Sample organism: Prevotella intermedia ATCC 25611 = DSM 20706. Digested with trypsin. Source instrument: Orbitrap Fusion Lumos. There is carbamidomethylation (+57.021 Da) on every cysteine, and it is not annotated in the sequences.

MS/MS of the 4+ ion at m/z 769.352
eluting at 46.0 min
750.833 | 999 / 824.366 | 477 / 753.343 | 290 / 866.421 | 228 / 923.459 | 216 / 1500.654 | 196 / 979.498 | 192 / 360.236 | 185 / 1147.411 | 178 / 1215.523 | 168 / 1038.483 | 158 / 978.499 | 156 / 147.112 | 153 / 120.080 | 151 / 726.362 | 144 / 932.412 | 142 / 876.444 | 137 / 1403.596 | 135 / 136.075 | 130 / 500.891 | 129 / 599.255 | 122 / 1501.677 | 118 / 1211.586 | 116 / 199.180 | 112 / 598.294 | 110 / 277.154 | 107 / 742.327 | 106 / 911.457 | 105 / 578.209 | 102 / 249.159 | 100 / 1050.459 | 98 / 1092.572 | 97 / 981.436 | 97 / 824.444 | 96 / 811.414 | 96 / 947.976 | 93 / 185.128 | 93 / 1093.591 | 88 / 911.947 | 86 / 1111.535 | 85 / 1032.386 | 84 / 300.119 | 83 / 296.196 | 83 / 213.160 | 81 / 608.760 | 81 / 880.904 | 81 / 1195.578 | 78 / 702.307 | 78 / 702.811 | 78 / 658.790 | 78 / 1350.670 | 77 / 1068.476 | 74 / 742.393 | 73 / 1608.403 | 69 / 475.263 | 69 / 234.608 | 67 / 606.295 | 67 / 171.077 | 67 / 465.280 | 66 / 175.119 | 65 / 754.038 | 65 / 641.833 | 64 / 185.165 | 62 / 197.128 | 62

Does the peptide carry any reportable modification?
Modified: yes (oxidation on M11).

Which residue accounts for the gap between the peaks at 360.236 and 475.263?
Gap of 115.027 observed, consistent with residue mass 115.027 for aspartate (D).

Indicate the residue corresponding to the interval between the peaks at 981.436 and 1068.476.
The observed gap, 87.040, agrees with the residue mass of serine (S), 87.032.

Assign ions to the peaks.
Imm-F: 120.080
Imm-Y: 136.075
y1: 175.119
int. VL-28: 185.165
int. VL: 213.160
b4(2+): 234.608
int. LY-28: 249.159
int. LY: 277.154
int. PSD: 300.119
y3: 360.236
y4: 475.263
y13(3+): 500.891
int. PSDYD: 578.209
b11-18(2+): 599.255
y11(2+): 658.790
y12(2+): 702.307
y12(2+) isotope: 702.811
y13-17(2+): 742.327
y13(2+): 750.833
b7: 753.343
y14(2+): 824.366
b8: 866.421
y15(2+): 880.904
y8: 923.459
b9: 981.436
y9: 1038.483
b10-18: 1050.459
b10: 1068.476
b11: 1215.523
y12: 1403.596
y13: 1500.654

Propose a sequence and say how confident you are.
LHGCIDGIDSM[Oxidation]VLFPSDYDGLYDDKGR
Match confidence: 99%
Close rivals: none

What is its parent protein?
TPR domain protein (PIOMA14_I_1740, A0A0S3UL52), residues 158 to 184 (not unique: other genes encoding it, 2).